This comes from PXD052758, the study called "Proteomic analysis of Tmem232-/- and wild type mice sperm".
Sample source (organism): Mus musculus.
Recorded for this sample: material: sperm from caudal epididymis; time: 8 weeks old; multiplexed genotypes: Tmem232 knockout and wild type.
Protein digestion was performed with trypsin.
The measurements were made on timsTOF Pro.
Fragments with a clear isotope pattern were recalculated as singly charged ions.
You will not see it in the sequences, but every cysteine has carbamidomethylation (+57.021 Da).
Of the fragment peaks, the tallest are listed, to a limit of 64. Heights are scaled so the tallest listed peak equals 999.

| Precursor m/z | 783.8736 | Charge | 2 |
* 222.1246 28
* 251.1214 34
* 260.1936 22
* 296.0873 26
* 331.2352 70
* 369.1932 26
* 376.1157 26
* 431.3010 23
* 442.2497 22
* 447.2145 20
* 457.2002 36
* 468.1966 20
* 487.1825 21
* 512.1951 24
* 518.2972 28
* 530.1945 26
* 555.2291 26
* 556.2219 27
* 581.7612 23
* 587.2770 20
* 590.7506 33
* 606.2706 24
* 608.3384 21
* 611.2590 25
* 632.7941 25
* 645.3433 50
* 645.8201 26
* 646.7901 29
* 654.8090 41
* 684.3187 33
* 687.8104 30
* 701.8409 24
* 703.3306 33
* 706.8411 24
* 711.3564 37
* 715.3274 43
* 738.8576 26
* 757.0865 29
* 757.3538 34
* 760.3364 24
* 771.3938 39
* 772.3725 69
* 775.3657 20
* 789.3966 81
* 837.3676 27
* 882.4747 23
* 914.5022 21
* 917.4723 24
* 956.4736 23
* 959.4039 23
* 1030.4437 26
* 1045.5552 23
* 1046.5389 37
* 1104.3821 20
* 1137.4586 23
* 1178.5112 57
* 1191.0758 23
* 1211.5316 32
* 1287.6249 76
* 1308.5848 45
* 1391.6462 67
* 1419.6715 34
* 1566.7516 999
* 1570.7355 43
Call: FMNEQKDDEVAIK
Confidence: 0.99
Not ruled out: none
Mods: none
Chemical formula: C67H107N17O24S
Precursor error: -4.4 ppm
Intensity explained: 48%
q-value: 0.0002
Species: Mus musculus
Order not fixed by the main ion series: M2-E4, Q5-K6, D7-E9, I12-K13
Marked peaks:
mz,ion
260.1936,y2
331.2352,y3
789.3966,y7
1045.5552,y9
1419.6715,y12
1137.4586,b9
771.3938,y7-H2O
772.3725,y7-NH3
701.8409,y12-NH3^2
760.3364,b6-H2O
251.1214,a2
775.3657,parent-NH3^2
1566.7516,parent